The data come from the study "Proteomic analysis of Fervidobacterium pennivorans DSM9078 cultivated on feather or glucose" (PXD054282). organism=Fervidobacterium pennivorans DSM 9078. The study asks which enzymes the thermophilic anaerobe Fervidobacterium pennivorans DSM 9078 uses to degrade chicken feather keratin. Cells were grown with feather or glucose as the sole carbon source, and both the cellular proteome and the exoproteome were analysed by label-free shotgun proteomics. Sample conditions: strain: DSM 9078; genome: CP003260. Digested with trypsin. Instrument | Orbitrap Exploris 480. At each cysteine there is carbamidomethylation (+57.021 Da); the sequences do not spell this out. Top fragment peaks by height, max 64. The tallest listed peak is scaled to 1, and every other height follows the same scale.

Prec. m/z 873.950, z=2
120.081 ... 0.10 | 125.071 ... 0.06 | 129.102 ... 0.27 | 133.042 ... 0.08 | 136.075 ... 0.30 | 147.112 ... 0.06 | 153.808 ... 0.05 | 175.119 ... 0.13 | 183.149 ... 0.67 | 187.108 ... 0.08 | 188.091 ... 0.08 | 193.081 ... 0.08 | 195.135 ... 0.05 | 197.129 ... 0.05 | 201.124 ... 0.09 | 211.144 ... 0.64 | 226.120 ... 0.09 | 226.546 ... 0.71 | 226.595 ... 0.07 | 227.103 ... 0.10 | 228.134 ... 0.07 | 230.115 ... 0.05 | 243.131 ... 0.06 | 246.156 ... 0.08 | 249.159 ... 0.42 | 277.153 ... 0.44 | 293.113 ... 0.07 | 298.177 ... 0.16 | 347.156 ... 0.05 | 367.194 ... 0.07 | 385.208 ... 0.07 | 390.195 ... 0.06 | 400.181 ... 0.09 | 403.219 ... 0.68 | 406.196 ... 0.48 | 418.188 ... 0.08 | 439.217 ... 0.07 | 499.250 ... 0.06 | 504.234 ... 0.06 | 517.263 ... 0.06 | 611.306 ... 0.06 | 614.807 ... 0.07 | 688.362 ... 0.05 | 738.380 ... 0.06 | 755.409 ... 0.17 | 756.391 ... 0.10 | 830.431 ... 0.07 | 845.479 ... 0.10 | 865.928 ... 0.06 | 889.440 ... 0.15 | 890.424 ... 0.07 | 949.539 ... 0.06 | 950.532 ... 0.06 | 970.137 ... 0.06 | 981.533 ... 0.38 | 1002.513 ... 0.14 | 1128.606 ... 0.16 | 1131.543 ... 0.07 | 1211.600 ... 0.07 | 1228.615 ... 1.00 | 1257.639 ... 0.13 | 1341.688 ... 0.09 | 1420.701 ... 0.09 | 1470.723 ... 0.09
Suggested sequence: LYELPELNSALEEAR, 99%
Formula: C77H123N19O27 | Calculated mass: 1745.8836 Da | Matched intensity: 35% | Backbone bonds with an ion: 10 of 14 | Observed mass: 1745.885 Da
Interpreted peaks:
120.081 ... 0.10 ? | 125.071 ... 0.06 ? | 129.102 ... 0.27 ? | 133.042 ... 0.08 ? | 136.075 ... 0.30 immonium Y | 147.112 ... 0.06 ? | 153.808 ... 0.05 ? | 175.119 ... 0.13 y1 | 183.149 ... 0.67 ? | 187.108 ... 0.08 ? | 188.091 ... 0.08 ? | 193.081 ... 0.08 ? | 195.135 ... 0.05 ? | 197.129 ... 0.05 ? | 201.124 ... 0.09 ? | 211.144 ... 0.64 ? | 226.120 ... 0.09 ? | 226.546 ... 0.71 ? | 226.595 ... 0.07 ? | 227.103 ... 0.10 ? | 228.134 ... 0.07 ? | 230.115 ... 0.05 ? | 243.131 ... 0.06 ? | 246.156 ... 0.08 y2 | 249.159 ... 0.42 a2 | 277.153 ... 0.44 b2 | 293.113 ... 0.07 ? | 298.177 ... 0.16 ? | 347.156 ... 0.05 ? | 367.194 ... 0.07 ? | 385.208 ... 0.07 ? | 390.195 ... 0.06 ? | 400.181 ... 0.09 ? | 403.219 ... 0.68 ? | 406.196 ... 0.48 b3 | 418.188 ... 0.08 ? | 439.217 ... 0.07 ? | 499.250 ... 0.06 ? | 504.234 ... 0.06 y4 | 517.263 ... 0.06 ? | 611.306 ... 0.06 ? | 614.807 ... 0.07 y11^2 | 688.362 ... 0.05 y6 | 738.380 ... 0.06 ? | 755.409 ... 0.17 ? | 756.391 ... 0.10 ? | 830.431 ... 0.07 ? | 845.479 ... 0.10 ? | 865.928 ... 0.06 ? | 889.440 ... 0.15 y8 | 890.424 ... 0.07 ? | 949.539 ... 0.06 ? | 950.532 ... 0.06 ? | 970.137 ... 0.06 ? | 981.533 ... 0.38 ? | 1002.513 ... 0.14 y9 | 1128.606 ... 0.16 ? | 1131.543 ... 0.07 y10 | 1211.600 ... 0.07 y11-17 | 1228.615 ... 1.00 y11 | 1257.639 ... 0.13 ? | 1341.688 ... 0.09 y12 | 1420.701 ... 0.09 ? | 1470.723 ... 0.09 y13